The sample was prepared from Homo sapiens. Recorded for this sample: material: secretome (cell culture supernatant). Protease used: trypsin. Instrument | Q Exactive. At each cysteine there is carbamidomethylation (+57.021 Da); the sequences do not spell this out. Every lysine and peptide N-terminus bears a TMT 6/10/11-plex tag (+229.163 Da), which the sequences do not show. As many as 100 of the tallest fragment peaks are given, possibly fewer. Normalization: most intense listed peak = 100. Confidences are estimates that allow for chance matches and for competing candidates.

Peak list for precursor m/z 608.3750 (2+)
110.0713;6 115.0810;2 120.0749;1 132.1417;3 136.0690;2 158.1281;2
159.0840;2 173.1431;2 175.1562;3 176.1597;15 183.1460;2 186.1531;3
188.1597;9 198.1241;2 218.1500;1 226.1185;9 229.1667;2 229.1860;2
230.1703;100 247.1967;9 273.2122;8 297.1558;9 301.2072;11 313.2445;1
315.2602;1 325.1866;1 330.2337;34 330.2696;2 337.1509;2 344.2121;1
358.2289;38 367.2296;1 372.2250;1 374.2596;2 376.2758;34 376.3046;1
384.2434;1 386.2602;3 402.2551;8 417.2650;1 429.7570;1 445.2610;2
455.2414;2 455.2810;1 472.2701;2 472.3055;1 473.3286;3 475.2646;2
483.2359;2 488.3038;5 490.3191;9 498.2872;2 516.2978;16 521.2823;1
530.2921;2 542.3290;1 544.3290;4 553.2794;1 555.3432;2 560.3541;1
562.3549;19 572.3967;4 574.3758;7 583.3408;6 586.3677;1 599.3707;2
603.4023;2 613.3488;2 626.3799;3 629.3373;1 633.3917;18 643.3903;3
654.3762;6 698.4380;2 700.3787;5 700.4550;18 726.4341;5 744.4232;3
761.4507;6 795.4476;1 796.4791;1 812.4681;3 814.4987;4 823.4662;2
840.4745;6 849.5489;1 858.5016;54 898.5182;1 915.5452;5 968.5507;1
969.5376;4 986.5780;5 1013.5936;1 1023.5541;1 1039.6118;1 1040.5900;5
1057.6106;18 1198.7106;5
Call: ATNPLNK
Assignment confidence: very strong, 99%
Alternative assignments: nothing close
Calculated monoisotopic mass: 1214.7389 Da
Bond coverage: 6 of 6
Protein match: ADP-ribosylation factor-binding protein GGA1 (GGA1, Q9UJY5)
Residues: 17-23
Observed mass: 1214.735 Da
Order taken from the database: none
Fragment assignments:
376.2758 → y1
490.3191 → y2
603.4023 → y3
700.4550 → y4
814.4987 → y5
915.5452 → y6
301.2072 → b1
402.2551 → b2
516.2978 → b3
613.3488 → b4
726.4341 → b5
840.4745 → b6
472.3055 → y2-H2O
898.5182 → y6-NH3
384.2434 → b2-H2O
498.2872 → b3-H2O
273.2122 → a1
374.2596 → a2
488.3038 → a3
698.4380 → a5
599.3707 → p-H2O^2+
325.1866 → internal NPL
230.1703 → whole tag